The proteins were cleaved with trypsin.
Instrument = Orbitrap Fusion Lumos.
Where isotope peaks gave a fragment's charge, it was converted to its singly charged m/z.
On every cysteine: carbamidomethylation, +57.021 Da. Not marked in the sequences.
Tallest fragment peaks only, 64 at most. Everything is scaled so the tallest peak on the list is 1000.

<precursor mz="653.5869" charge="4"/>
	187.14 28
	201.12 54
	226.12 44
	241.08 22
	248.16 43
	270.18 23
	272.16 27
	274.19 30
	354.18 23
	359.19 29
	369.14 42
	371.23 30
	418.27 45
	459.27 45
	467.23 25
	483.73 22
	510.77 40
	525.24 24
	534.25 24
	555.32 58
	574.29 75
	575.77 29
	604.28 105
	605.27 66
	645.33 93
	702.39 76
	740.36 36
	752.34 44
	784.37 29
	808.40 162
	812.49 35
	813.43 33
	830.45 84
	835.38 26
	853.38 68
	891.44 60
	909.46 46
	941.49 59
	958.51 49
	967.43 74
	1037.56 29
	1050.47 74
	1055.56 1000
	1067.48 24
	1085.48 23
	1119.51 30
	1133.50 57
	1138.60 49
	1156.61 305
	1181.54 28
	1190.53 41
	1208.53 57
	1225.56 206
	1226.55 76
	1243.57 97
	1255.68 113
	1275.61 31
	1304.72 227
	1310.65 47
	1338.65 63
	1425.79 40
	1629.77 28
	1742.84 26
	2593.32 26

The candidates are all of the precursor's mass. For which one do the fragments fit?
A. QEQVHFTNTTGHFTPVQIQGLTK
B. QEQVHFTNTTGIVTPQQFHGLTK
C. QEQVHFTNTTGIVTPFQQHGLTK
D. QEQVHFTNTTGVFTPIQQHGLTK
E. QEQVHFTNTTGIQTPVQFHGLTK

B
How many b and y ions match? 4 for A, 12 for B, 9 for C, 5 for D and 9 for E.

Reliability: 0.99
Interpreted peaks: y2 = 248.16; y4 = 418.27; y5 = 555.32; y6 = 702.39; y7 = 830.45; y8 = 958.51; y9 = 1055.56; y10 = 1156.61; y11 = 1255.68; y13 = 1425.79; b11 = 1243.57; b16++ = 891.44; y4-NH3++ = 201.12; y7-NH3 = 813.43; y8-NH3 = 941.49; y9-H2O = 1037.56; y10-H2O = 1138.60; b2-NH3 = 241.08; b3-NH3 = 369.14; b4-H2O = 467.23; b5-H2O = 604.28; b5-NH3 = 605.27; b6-NH3 = 752.34; b7-NH3 = 853.38; b8-NH3 = 967.43; b8-H2O++ = 483.73; b9-H2O++ = 534.25; b11-H2O = 1225.56; b11-NH3 = 1226.55; b12-H2O = 1338.65; int. PQ = 226.12; int. GIV = 270.18; int. TGI = 272.16; int. PQQ = 354.18; int. TGIV = 371.23